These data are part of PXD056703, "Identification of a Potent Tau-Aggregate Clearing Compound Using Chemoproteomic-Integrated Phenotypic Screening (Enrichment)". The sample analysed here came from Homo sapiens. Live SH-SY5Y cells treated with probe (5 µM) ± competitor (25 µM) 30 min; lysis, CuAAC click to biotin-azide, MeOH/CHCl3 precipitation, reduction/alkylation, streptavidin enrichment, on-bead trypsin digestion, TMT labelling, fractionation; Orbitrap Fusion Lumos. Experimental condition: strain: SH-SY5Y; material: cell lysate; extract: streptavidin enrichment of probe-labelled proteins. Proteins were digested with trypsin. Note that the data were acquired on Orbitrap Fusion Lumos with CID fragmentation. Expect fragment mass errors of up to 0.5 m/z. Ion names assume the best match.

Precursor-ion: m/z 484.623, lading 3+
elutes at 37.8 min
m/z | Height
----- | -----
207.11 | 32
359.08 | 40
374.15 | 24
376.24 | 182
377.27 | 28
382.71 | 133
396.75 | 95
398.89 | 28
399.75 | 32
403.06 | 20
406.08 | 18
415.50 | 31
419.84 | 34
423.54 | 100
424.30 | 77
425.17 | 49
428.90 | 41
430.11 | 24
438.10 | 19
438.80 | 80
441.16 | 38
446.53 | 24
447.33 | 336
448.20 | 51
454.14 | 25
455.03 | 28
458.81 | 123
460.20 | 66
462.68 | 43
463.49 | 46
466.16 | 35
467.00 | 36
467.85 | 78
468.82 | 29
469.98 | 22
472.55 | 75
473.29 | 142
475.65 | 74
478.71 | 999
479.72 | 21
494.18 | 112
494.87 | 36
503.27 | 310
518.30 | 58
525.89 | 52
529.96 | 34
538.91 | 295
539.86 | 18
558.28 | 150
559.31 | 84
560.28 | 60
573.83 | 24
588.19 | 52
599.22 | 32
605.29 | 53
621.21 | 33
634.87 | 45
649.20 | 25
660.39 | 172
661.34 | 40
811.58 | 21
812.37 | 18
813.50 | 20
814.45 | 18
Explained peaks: y3 = 359.08 | b5++ = 396.75 | b6++ = 447.33 | y4 = 460.20 | precursor-H2O+++ = 478.71 | y9-NH3++ or y9-H2O++ = 503.27 | b3 = 558.28 | y6 = 660.39 | y6 iso1 = 661.34
Hits:
1. [+229.1629]-TVQPHTVTALR (0.95)
PTMs: a TMT 6/10/11-plex tag on the N-terminus
Theoretical neutral mass: 1450.8459 Da
Share of listed intensity explained: 43%
Cleavages seen: 5 of 10
From protein: Consortin (CNST, Q6PJW8)
Protein positions: 240-250
Taxon: Homo sapiens
Precursor neutral mass: 1450.847 Da
Order taken from the database: T1-Q3, P4-H5, A9-R11